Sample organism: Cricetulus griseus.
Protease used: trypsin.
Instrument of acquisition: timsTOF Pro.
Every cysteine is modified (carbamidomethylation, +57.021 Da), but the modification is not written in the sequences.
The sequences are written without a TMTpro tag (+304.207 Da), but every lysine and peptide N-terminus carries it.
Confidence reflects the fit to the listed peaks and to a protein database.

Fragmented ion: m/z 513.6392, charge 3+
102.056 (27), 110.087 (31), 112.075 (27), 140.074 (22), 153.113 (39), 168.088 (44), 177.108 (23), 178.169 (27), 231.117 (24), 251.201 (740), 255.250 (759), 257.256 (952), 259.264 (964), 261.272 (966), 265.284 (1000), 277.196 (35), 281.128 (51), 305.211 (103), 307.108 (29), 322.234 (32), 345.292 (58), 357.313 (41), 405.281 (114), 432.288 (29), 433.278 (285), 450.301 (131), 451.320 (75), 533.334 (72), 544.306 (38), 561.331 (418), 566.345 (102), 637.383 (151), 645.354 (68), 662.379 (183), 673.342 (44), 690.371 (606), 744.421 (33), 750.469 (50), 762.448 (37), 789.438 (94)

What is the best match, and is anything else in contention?
QQEVIADK (0.99)

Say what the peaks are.
imm. E (102.056); a1 (405.281); b1 (433.278); y1 (451.320); a2 (533.334); b2-NH3 (544.306); b2 (561.331); y2 (566.345); y3 (637.383); a3 (662.379); b3-NH3 (673.342); b3 (690.371); y4 (750.469); b4 (789.438)